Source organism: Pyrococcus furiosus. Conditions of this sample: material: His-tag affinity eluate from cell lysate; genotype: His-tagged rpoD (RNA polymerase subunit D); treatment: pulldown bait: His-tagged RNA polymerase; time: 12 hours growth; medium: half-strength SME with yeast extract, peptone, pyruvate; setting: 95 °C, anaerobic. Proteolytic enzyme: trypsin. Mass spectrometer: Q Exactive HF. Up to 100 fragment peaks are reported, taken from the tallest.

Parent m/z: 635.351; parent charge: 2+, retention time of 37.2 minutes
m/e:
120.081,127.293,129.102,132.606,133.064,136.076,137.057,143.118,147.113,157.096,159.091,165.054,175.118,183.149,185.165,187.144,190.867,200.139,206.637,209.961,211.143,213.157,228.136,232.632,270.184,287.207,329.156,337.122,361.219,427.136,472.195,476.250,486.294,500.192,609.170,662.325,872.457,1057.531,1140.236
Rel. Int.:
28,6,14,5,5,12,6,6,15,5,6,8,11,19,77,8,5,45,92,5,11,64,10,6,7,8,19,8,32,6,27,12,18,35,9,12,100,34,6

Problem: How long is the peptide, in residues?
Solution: Residues: 11.

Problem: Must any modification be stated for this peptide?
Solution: Nope.

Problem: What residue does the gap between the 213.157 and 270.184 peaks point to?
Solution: gap=57.027; residue=glycine (G); residue mass=57.021

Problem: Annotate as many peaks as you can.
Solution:
| m/z | ion |
|---|---|
| 175.118 | y1 +R |
| 361.219 | y3 +VS |
| 476.250 | y4 +D |
| 662.325 | y5 +W |
| 872.457 | y7 +PL |
| 1057.531 | y9 +GQ |
| 213.157 | b2 +LV |
| 270.184 | b3 +G |
| 185.165 | a2 |
| 129.102 | int(VG-28) |
| 157.096 | int(VG) |
| 183.149 | int(PL-28) |
| 211.143 | int(PL) |
| 159.091 | imm(W) |

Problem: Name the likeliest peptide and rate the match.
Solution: LVGQPLWDVSR, 99%

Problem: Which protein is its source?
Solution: DNA polymerase (pol, P61875), residues 336 to 346.